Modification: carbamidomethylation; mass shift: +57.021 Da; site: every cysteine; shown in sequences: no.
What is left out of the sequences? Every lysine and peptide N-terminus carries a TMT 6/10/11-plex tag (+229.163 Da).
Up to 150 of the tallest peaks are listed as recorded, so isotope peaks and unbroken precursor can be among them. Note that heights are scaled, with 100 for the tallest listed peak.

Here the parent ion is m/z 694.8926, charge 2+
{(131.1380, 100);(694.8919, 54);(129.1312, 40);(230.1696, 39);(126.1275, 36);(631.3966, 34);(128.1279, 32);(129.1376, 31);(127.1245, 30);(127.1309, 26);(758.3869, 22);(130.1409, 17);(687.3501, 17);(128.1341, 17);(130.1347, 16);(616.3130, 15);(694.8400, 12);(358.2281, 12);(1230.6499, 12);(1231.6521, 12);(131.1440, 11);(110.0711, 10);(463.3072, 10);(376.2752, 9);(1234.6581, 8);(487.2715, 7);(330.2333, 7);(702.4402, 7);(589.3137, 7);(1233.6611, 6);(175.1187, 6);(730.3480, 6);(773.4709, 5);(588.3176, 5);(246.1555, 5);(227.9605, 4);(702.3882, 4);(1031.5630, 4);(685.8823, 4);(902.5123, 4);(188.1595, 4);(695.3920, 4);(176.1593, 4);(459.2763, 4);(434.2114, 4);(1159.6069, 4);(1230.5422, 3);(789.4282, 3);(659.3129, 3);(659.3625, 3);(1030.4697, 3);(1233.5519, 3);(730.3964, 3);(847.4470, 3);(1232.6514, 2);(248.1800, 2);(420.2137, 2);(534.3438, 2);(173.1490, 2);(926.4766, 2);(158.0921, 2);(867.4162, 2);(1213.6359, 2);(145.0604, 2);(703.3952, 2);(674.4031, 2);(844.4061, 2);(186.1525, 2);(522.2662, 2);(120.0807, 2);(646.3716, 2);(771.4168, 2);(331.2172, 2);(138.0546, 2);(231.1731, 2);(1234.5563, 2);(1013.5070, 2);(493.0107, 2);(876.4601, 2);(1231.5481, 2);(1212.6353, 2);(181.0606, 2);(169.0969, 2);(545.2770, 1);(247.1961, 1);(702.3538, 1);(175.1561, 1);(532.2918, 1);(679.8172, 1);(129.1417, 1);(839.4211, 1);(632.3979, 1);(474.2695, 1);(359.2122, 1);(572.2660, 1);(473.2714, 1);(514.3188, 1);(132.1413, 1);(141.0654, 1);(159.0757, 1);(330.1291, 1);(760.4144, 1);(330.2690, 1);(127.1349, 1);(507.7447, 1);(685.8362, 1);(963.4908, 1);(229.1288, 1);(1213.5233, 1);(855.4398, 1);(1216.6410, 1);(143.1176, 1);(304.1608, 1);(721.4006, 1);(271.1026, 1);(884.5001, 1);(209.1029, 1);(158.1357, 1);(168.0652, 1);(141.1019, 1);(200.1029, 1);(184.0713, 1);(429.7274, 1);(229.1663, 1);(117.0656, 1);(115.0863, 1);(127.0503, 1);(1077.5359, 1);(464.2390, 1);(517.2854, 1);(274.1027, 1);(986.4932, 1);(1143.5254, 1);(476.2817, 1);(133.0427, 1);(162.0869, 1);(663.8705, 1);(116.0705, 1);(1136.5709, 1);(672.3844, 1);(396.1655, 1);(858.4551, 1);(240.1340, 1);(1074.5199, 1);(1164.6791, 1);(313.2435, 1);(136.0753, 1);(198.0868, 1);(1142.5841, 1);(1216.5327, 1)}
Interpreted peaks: y1 = 376.2752, y2 = 463.3072, y3 = 534.3438, y4 = 631.3966, y5 = 702.4402, y6 = 773.4709, y7 = 902.5123, y8 = 1031.5630, b1 = 358.2281, b2 = 487.2715, b3 = 616.3130, b4 = 687.3501, b5 = 758.3869, b6 = 855.4398, b7 = 926.4766, b8 = 1013.5070, y7-H2O = 884.5001, a1 = 330.2333, a2 = 459.2763, a3 = 588.3176, a5 = 730.3964, prec-H2O++ = 685.8823, prec++ = 694.8919, int(AS-H2O) = 141.0654, int(AP-CO) = 141.1019, int(AS) = 159.0757, int(AP) = 169.0969, int(AAP) = 240.1340, int(EEA) = 330.1291, intact tag = 230.1696, tag reporter = 126.1275, tag reporter = 127.1245, tag reporter = 127.1309, tag reporter = 127.1349, tag reporter = 128.1279, tag reporter = 128.1341, tag reporter = 129.1312, tag reporter = 129.1376, tag reporter = 129.1417, tag reporter = 130.1347, tag reporter = 130.1409, tag reporter = 131.1380, tag reporter = 131.1440, tag reporter isotope = 132.1413, intact tag isotope = 231.1731, y4 isotope = 632.3979, prec++ isotope = 695.3920
Sequences that fit:
  QEEAAPASK, probability 99%
Molecular formula: C54[13C]8H103N13[15N]2O20; Monoisotopic mass: 1387.7713 Da; Mass error: -0.5 ppm; Share of listed intensity explained: 74%; Bonds covered: 8 of 8; Stretches of unproven order: none

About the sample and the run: Sample origin: Drosophila melanogaster. The sample: material: embryos; time: 18-24 h after egg laying; extract: anti-HA immunoprecipitation; mixed conditions: BRWD3-HA IP and Oregon-R control IP, 3 replicates each. The protein sample was treated with trypsin for digestion. Fragmentation by HCD; spectra measured on Orbitrap Fusion.